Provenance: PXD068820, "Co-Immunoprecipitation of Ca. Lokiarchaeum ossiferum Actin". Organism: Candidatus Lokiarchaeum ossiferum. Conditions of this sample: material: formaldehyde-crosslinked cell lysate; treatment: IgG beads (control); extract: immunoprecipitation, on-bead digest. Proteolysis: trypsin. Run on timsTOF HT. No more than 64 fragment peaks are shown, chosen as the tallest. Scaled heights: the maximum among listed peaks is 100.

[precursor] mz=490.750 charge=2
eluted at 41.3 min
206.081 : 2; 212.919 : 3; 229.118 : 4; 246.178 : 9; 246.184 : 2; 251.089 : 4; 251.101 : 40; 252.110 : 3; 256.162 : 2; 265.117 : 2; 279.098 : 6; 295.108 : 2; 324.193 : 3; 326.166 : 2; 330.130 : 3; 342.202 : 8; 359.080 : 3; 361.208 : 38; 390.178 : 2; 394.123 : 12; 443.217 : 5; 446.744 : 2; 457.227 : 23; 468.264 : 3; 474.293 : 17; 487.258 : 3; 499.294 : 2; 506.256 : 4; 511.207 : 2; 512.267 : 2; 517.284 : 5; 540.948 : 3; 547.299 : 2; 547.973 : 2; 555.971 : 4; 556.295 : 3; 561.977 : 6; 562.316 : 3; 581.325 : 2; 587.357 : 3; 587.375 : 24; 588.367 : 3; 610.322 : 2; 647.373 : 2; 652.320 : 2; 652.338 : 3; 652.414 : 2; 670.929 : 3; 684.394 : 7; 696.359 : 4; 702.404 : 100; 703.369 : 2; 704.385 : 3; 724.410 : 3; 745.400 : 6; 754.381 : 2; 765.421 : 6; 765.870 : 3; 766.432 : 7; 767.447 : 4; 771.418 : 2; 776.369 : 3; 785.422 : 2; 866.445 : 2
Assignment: DYDLIDVK
Probability: 0.99
Not ruled out: none in contention
Modified residues: none
Theoretical neutral mass: 979.4862 Da
Share of listed intensity explained: 63%
Bonds covered: 5 of 7
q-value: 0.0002
Protein match: DUF11 domain-containing protein (NEF87_004105, A0ABY6HWE5)
Location: 276-283
Taxon: Candidatus Lokiarchaeum
Stretches of unproven order: D1-Y2, V7-K8
Peak annotations: 702.40 [y6], 251.10 [a2], 361.21 [y3], 587.38 [y5], 457.23 [int DLID], 474.29 [y4], 394.12 [b3], 342.20 [int DLI], 684.39 [y6-H2O], 279.10 [b2], 229.12 [int DL], 246.18 [y2]